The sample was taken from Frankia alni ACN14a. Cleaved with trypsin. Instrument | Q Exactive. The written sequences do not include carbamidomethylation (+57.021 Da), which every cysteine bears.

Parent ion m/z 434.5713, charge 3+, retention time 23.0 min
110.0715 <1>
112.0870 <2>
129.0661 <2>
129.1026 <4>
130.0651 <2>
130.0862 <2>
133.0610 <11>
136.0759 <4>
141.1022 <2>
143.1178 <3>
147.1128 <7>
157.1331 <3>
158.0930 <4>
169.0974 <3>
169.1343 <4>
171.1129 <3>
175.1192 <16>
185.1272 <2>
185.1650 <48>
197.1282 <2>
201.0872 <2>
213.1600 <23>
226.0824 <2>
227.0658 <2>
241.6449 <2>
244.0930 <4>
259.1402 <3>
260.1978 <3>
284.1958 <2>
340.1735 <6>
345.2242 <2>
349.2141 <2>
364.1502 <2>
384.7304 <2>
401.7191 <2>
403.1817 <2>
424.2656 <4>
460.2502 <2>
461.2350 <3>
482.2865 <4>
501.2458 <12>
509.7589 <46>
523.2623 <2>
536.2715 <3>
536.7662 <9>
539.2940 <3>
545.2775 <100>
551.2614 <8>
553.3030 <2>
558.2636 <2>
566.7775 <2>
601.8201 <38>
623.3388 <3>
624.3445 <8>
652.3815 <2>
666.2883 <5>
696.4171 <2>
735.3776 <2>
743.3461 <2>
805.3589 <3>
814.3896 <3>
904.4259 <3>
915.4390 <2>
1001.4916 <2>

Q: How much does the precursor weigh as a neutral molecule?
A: Result 1300.692 Da; calc: (m/z − 1.00728) × 3.

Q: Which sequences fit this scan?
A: VLAPVRDSGMTR - confident, 99%

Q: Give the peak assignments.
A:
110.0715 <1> [?]
112.0870 <2> [immonium R-NH3]
129.0661 <2> [?]
129.1026 <4> [?]
130.0651 <2> [?]
130.0862 <2> [?]
133.0610 <11> [?]
136.0759 <4> [?]
141.1022 <2> [int AP-CO]
143.1178 <3> [?]
147.1128 <7> [?]
157.1331 <3> [int LA-CO]
158.0930 <4> [y1-NH3]
169.0974 <3> [int AP]
169.1343 <4> [int PV-CO]
171.1129 <3> [?]
175.1192 <16> [y1]
185.1272 <2> [int LA]
185.1650 <48> [a2]
197.1282 <2> [int PV]
201.0872 <2> [?]
213.1600 <23> [b2]
226.0824 <2> [?]
227.0658 <2> [?]
241.6449 <2> [?]
244.0930 <4> [?]
259.1402 <3> [y2-NH3]
260.1978 <3> [?]
284.1958 <2> [b3]
340.1735 <6> [y9^3]
345.2242 <2> [?]
349.2141 <2> [?]
364.1502 <2> [?]
384.7304 <2> [?]
401.7191 <2> [?]
403.1817 <2> [y7-NH3^2]
424.2656 <4> [int APVR]
460.2502 <2> [?]
461.2350 <3> [y8^2]
482.2865 <4> [?]
501.2458 <12> [y9-NH3^2]
509.7589 <46> [y9^2]
523.2623 <2> [?]
536.2715 <3> [y10-H2O^2]
536.7662 <9> [y10-NH3^2]
539.2940 <3> [?]
545.2775 <100> [y10^2]
551.2614 <8> [y5]
553.3030 <2> [?]
558.2636 <2> [?]
566.7775 <2> [?]
601.8201 <38> [y11^2]
623.3388 <3> [?]
624.3445 <8> [?]
652.3815 <2> [?]
666.2883 <5> [y6]
696.4171 <2> [?]
735.3776 <2> [?]
743.3461 <2> [?]
805.3589 <3> [y7-NH3]
814.3896 <3> [?]
904.4259 <3> [y8-NH3]
915.4390 <2> [?]
1001.4916 <2> [y9-NH3]